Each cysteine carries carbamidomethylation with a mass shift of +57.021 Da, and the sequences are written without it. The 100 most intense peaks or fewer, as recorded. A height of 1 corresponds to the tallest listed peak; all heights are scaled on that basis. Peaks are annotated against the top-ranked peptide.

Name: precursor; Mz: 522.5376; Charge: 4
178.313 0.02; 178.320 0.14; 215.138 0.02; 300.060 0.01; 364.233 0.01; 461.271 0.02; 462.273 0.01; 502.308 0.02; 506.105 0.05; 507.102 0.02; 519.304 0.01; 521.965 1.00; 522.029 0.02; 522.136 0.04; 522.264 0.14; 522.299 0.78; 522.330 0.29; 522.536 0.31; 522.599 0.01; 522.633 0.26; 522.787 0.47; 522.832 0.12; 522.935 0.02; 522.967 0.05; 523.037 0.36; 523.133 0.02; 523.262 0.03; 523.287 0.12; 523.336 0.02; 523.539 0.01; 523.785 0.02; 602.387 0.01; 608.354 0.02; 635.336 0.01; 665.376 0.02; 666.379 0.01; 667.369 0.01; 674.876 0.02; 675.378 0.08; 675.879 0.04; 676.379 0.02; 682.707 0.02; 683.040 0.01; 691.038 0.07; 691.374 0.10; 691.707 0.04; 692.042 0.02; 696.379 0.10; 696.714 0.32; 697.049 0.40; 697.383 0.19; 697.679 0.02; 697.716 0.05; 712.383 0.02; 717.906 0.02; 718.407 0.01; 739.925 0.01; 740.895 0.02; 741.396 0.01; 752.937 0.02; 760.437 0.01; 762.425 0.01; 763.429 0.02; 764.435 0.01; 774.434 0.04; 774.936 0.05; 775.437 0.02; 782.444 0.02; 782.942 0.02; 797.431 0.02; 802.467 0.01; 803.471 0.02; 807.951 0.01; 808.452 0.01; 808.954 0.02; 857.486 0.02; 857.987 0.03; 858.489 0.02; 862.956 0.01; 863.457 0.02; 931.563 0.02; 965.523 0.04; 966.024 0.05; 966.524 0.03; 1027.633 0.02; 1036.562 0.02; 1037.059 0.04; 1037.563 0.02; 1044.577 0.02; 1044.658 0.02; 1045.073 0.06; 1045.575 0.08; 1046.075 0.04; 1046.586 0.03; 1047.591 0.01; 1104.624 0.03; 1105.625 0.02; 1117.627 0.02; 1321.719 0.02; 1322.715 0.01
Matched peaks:
  364.233 c3
  502.308 c9(2+)
  522.536 prec(4+)
  522.787 prec(4+) 13C
  608.354 c5
  665.376 c6
  666.379 c6 13C
  696.379 prec(3+)
  712.383 z12(2+)
  740.895 z13(2+)
  741.396 z13(2+) 13C
  797.431 y14(2+)
  807.951 c14(2+)
  808.452 c14(2+) 13C
  808.954 c14(2+) 13C2
  857.486 c15(2+)
  857.987 c15(2+) 13C
  858.489 c15(2+) 13C2
  862.956 z15(2+)
  863.457 z15(2+) 13C
  965.523 c17(2+)
  966.024 c17(2+) 13C
  966.524 c17(2+) 13C2
Call: KAFFPGKLPFPVMHVDTR
ID confidence: near certain, 99%
Modified residues: none
Chemical formula: C100H151N25O22S
Theoretical neutral mass: 2086.1186 Da
Mass error: +1.3 ppm
Explained intensity: 18%
Cleavages seen: 8 of 17
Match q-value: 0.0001
Observed mass: 2086.121 Da
Order taken from the database: K1-F3, K7-P9, F10-H14, D16-T17

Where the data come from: Sample details: organism: Homo sapiens; method: Orbitrap Fusion Lumos, trypsin digest, EThcD. The enzyme used for digestion was trypsin. Fragmented by EThcD.